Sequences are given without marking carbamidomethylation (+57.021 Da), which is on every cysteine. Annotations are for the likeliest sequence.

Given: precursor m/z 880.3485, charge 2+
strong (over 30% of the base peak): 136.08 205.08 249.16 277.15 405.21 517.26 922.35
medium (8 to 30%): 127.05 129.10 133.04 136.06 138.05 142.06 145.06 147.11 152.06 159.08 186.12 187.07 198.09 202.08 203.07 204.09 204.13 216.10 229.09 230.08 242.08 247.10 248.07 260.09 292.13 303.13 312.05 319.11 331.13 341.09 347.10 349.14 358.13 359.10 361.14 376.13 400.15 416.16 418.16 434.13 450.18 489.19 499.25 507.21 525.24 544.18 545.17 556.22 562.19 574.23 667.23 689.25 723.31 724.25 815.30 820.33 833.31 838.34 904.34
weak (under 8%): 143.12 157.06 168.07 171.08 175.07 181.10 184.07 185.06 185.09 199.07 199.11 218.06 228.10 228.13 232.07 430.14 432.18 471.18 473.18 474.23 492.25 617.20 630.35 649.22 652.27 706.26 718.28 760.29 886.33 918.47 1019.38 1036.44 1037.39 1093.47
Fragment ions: 133.04 is C(cam) immonium; 136.08 is Y immonium; 187.07 is y2-H2O; 198.09 is internal GTG-H2O; 205.08 is y2; 216.10 is internal GTG; 242.08 is internal GSD-H2O; 249.16 is a2; 260.09 is internal GSD; 277.15 is b2; 303.13 is internal GTGS; 319.11 is internal SCA; 331.13 is y4-H2O; 347.10 is internal CAD; 349.14 is y4; 376.13 is internal QSC; 405.21 is b3; 416.16 is internal PTGC; 432.18 is y5-H2O; 434.13 is internal SCAD; 450.18 is y5; 473.18 is internal PTGCG; 474.23 is b4-H2O; 489.19 is y6-H2O; 492.25 is b4; 507.21 is y6; 574.23 is internal PTGCGT; 649.22 is y7-H2O; 652.27 is b5; 667.23 is y7; 723.31 is b6; 724.25 is y8; 820.33 is b7-H2O; 838.34 is b7; 904.34 is y10-H2O; 922.35 is y10; 1019.38 is y11-H2O; 1036.44 is b9; 1037.39 is y11; 1093.47 is b10
Sequences that fit:
* LYQSCADPTGCGTGSDA: 0.99
Modifications: only the fixed ones | Molecular formula: C69H106N20O30S2 | Error: -0.0 ppm | Bonds covered: 12 of 16 | Source protein: Dipeptidyl peptidase 2 (Dpp7, Q9ET22) | Position in protein: 338-354 | Precursor neutral mass: 1758.682 Da | Cleavage: one end was not made by the enzyme | Order not shown by the fragments: L1-Y2, P8-T9, G14-S15, D16-A17

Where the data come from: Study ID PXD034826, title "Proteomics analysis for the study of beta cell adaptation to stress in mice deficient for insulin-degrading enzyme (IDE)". This one is from Mus musculus. Proteolytic enzyme: trypsin. The mass spectrometer used for acquisition was timsTOF. Fragment m/z values are singly charged equivalents where a charge could be assigned, and as recorded otherwise.